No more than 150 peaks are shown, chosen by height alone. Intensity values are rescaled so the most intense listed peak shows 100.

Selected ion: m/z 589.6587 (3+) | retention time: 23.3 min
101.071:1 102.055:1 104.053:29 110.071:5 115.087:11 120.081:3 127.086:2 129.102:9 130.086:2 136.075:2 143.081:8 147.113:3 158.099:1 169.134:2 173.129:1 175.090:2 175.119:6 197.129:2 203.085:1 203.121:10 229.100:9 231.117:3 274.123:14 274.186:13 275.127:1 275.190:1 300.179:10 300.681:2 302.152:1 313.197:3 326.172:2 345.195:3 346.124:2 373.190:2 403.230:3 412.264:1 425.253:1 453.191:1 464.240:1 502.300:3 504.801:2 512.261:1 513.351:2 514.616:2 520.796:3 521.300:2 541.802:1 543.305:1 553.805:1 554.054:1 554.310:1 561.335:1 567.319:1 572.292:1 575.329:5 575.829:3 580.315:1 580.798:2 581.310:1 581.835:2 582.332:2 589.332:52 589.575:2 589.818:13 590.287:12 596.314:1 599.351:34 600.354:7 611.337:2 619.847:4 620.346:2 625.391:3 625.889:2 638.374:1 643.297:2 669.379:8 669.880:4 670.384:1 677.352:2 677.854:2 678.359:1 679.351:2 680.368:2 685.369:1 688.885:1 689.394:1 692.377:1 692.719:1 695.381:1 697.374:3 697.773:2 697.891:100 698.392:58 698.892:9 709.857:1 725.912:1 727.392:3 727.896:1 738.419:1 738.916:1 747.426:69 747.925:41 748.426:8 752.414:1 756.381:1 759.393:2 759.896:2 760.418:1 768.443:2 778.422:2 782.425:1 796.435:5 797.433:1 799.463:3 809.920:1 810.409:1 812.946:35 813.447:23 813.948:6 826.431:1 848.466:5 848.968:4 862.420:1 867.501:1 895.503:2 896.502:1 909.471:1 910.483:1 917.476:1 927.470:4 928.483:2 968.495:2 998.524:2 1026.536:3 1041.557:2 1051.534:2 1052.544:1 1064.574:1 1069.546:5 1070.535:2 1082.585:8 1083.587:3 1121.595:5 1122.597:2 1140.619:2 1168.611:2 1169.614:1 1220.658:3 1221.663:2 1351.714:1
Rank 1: AAMVGVRPGETVPVEVR
Estimated probability: 99%
Modified residues: none
Chemical formula: C76H131N23O23S
Species: Akkermansia muciniphila
Observed mass: 1765.954 Da
Interpreted peaks: 697.891 (y13(2+)), 747.426 (y14(2+)), 698.392 (y13(2+) isotope), 747.925 (y14(2+) isotope), 812.946 (y15(2+)), 599.351 (y5), 104.053 (immonium M), 813.447 (y15(2+) isotope), 274.123 (b3), 274.186 (y2), 115.087 (a2), 300.179 (y5(2+)), 203.121 (int(MV-28)), 698.892 (y13(2+) 2nd isotope), 1082.585 (y10), 143.081 (b2), 748.426 (y14(2+) 2nd isotope), 669.379 (y12(2+)), 600.354 (y5 isotope), 175.119 (y1), 813.948 (y15(2+) 2nd isotope), 1069.546 (b11), 848.466 (y16(2+)), 669.880 (y12(2+) isotope), 619.847 (y11(2+)), 848.968 (y16(2+) isotope), 1083.587 (y10 isotope), 502.300 (y4), 403.230 (y3), 231.117 (int(MV)), 345.195 (a4), 313.197 (int(GVR)), 799.463 (y7), 1051.534 (b11-18), 169.134 (int(VP-28)), 1140.619 (a12), 1168.611 (b12), 300.681 (y5(2+) isotope), 175.090 (int(AM-28)), 197.129 (int(VP)), 373.190 (b4), 1041.557 (a11), 326.172 (int(PVE)), 620.346 (y11(2+) isotope), 611.337 (y11-17(2+)), 968.495 (b10), 203.085 (int(AM)), 541.802 (y10(2+)), 738.419 (y14-18(2+)), 738.916 (y14-18(2+) isotope), 275.127 (b3 isotope), 412.264 (int(VGVR)), 275.190 (y2 isotope), 102.055 (immonium E), 670.384 (y12(2+) 2nd isotope), 1052.544 (b11-18 isotope), 302.152 (int(AMV)), 1064.574 (y10-18), 688.885 (y13-18(2+)), 1169.614 (b12 isotope)

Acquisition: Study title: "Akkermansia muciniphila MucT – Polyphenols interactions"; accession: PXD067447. The sample was obtained from Akkermansia muciniphila ATCC BAA-835. The sample: strain: MucT (ATCC BAA-835); material: cells; medium: basal medium; treatment: vehicle control; time: 21 h. Protein cleavage by trypsin. Spectra were recorded on Orbitrap Exploris 480 using HCD fragmentation.